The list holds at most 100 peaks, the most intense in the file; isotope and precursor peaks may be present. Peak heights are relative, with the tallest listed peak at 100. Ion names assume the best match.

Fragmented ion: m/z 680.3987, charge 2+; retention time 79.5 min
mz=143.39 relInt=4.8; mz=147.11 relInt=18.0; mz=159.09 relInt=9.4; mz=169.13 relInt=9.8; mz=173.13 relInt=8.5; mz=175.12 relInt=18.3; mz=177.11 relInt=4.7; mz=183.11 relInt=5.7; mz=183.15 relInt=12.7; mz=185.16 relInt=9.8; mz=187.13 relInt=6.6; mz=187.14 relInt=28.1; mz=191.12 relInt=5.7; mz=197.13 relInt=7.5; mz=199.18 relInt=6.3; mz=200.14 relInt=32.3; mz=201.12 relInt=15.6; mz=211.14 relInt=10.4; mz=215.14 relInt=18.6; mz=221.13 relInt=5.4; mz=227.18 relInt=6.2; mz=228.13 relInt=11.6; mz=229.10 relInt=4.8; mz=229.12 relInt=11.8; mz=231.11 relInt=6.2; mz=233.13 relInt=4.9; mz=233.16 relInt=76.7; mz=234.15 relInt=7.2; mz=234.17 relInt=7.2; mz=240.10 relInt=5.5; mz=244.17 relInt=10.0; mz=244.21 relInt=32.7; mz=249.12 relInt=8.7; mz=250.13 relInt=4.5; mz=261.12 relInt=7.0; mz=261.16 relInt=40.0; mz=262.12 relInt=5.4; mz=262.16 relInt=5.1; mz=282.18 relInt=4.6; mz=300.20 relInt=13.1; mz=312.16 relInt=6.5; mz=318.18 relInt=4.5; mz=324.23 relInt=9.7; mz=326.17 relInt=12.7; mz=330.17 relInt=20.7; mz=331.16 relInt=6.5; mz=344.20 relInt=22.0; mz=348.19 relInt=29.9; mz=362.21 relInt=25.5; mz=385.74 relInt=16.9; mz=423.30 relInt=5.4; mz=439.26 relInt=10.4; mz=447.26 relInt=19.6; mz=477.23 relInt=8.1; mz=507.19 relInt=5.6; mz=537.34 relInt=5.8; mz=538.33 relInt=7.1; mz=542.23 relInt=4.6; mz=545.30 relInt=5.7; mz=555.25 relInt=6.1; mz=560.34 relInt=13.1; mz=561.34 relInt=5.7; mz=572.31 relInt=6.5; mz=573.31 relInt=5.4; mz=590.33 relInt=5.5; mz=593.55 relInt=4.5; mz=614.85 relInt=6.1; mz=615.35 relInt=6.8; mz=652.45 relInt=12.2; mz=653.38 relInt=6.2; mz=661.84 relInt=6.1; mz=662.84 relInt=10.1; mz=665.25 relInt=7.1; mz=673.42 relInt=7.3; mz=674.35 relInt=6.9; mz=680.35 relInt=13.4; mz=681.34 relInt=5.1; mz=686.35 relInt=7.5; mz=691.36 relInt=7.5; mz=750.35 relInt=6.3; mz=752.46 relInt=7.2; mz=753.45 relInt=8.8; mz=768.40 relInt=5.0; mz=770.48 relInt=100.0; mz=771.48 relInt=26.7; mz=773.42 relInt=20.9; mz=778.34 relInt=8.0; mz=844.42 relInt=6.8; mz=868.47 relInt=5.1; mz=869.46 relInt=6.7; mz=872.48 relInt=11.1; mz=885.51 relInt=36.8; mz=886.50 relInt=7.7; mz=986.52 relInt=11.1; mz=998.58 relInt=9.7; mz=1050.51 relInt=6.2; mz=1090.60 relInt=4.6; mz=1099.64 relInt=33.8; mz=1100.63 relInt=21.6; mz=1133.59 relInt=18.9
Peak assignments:
| m/z | ion |
|---|---|
| 147.11 | y_1 +K |
| 234.15 | y_2 +S |
| 348.19 | y_3 +N |
| 447.26 | y_4 +V |
| 560.34 | y_5 +L |
| 673.42 | y_6 +L |
| 770.48 | y_7 +P |
| 385.74 | y_7^2 |
| 885.51 | y_8 +D |
| 998.58 | y_9 +L |
| 1099.64 | y_10 +T |
| 261.16 | b_2 +LF |
| 362.21 | b_3 +T |
| 590.33 | b_5 +LD |
| 331.16 | y_3-NH3 |
| 752.46 | y_7-H2O |
| 753.45 | y_7-NH3 |
| 868.47 | y_8-NH3 |
| 614.85 | y_11-H2O^2 |
| 344.20 | b_3-H2O |
| 572.31 | b_5-H2O |
| 233.16 | a_2 |
| 183.15 | PL-CO internal |
| 187.14 | TL-CO internal |
| 197.13 | TL-H2O internal |
| 199.18 | LL-CO internal |
| 201.12 | LD-CO internal |
| 211.14 | PL internal |
| 215.14 | TL internal |
| 221.13 | FT-CO internal |
| 227.18 | LL internal |
| 229.12 | LD internal |
| 231.11 | FT-H2O internal |
| 249.12 | FT internal |
| 312.16 | TLD-H2O internal |
| 324.23 | PLL internal |
| 326.17 | LDP internal |
| 330.17 | TLD internal |
| 423.30 | PLLV internal |
| 439.26 | LDPL internal |
| 477.23 | FTLD internal |
| 537.34 | PLLVN internal |
| 234.17 | a_2 M+1 |
| 262.16 | b_2 M+1 |
| 561.34 | y_5 M+1 |
| 615.35 | y_11-H2O^2 M+1 |
| 771.48 | y_7 M+1 |
| 886.50 | y_8 M+1 |
| 1100.63 | y_10 M+1 |
Shortlist:
  LFTLDPLLVNSK, probability 99%
Bonds covered: 10 of 11
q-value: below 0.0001
Organism: Entamoeba histolytica
Precursor neutral mass: 1358.783 Da

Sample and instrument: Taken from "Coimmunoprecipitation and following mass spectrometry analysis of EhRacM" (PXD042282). The sample was obtained from Entamoeba histolytica HM-1:IMSS. The sample: strain: HM-1:IMSS; material: trophozoites; genotype: HA-EhRacM overexpression; treatment: DSP crosslinking; medium: BIS medium; extract: anti-HA co-immunoprecipitation eluate. Proteolysis: trypsin. Instrument | Orbitrap Fusion Lumos.